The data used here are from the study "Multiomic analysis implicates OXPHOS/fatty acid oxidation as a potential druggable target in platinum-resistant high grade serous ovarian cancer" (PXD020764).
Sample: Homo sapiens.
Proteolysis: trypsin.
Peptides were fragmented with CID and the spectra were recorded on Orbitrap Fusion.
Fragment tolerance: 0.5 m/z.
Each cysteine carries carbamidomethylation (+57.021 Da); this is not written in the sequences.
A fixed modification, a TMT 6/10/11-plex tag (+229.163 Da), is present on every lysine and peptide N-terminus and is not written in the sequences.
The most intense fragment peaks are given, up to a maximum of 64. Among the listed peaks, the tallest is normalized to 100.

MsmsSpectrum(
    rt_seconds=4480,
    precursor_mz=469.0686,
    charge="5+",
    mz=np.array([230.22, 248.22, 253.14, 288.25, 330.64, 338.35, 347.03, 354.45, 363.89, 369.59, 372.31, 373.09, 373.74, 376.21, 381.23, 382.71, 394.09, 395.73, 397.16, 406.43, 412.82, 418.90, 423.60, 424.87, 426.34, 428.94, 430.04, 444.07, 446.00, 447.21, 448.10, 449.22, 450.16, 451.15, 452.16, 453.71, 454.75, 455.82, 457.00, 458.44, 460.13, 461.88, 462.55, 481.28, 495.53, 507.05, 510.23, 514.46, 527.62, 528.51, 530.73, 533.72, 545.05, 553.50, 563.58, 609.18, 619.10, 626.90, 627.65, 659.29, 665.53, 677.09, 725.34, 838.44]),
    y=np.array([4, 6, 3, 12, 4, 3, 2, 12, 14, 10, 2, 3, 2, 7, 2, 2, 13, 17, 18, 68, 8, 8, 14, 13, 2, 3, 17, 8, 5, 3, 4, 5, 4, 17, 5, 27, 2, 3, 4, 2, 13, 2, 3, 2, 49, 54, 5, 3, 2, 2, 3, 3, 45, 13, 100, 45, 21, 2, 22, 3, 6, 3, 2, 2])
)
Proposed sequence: QHLHLMVQLLRPQDDIR (0.95)
Modifications: only the fixed ones
Formula: C100[13C]4H174N31[15N]O27S
Calculated mass: 2340.3051 Da
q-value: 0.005
From protein: Protein phosphatase Slingshot homolog 3 (SSH3, Q8TE77)
Residues: 96-112
Protein's organism: Homo sapiens
Identified fragments: y2+ (288.25), b8+++ (406.43), b5++ (430.04), y8++ (507.05), b7++ (545.05), y9++ (563.58), b8++ (609.18), y10++ (627.65), b9++ (665.53), y11++ (677.09), y6-H2O+ (725.34)